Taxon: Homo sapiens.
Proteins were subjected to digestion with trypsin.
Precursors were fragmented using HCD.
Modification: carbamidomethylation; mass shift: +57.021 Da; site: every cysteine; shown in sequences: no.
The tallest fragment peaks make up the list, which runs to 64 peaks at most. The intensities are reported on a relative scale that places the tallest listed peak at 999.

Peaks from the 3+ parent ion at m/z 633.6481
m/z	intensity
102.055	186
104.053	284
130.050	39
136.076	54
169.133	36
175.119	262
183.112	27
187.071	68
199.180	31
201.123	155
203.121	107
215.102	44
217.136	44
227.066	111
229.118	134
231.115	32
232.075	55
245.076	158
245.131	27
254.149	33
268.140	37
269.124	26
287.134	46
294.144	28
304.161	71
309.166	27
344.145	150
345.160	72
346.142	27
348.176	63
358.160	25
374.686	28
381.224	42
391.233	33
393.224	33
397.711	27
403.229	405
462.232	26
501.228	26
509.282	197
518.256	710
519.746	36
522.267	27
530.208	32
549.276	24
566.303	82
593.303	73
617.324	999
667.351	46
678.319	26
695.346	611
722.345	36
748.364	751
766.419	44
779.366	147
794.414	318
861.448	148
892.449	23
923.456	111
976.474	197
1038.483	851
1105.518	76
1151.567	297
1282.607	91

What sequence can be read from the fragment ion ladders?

For the precursor at m/z 633.6481 in charge state 3+, the neutral mass is 1897.922 Da.

y series (read from the C-terminus; start 19.018, water plus a proton):
y1 175.119: +156.101 = R
y2 304.161: +129.042 = E
y3 403.229: +99.068 = V
y4 518.256: +115.027 = D
y5 617.324: +99.068 = V
y6 748.364: +131.040 = M
y7 861.448: +113.084 = L/I
y8 976.474: +115.026 = D
y9 1105.518: +129.044 = E
From the last y ion to the intact peptide (MH+): 793.41 = an unread stretch

Reading the b ions from the N-terminus, with a proton (1.007) as the start:
b 268.140: +267.133 = an unread stretch
b 381.224: +113.084 = L/I
b 509.282: +128.058 = Q
b 566.303: +57.021 = G
b 695.346: +129.043 = E
b 794.414: +99.068 = V
b 923.456: +129.042 = E
b 1038.483: +115.027 = D
b 1151.567: +113.084 = L/I
b 1282.607: +131.040 = M

So far the sequence reads [267.133 Da]LQGEVEDLMVDVER, with masses in place of the unread parts. Each L may be isoleucine.

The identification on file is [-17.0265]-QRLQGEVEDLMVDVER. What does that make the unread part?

Gap 267.133 -> [-17.0265]-QR (267.133)
The peptide's calculated mass is 1897.920 Da.

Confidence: near certain, 99%
What each peak is: imm. E (102.055), imm. M (104.053), y1 (175.119), internal-GE (187.071), internal-EV-CO (201.123), internal-MV-CO (203.121), internal-VD (215.102), internal-LM-CO (217.136), internal-ED-H2O (227.066), internal-EV (229.118), internal-MV (231.115), internal-ED (245.076), internal-LM (245.131), b2 (268.140), y2-NH3 (287.134), y2 (304.161), y5(2+) (309.166), internal-VED (344.145), internal-MVD (346.142), b6(2+) (348.176), internal-EVE (358.160), y6(2+) (374.686), b3 (381.224), b7(2+) (397.711), y3 (403.229), b8(2+) (462.232), y4-NH3 (501.228), b4 (509.282), y4 (518.256), b9(2+) (519.746), b5-NH3 (549.276), b5 (566.303), y5 (617.324), a6 (667.351), b6-NH3 (678.319), b6 (695.346), y6 (748.364), a7 (766.419), b7 (794.414), y7 (861.448), b8 (923.456), y8 (976.474), b9 (1038.483), y9 (1105.518), b10 (1151.567), b11 (1282.607)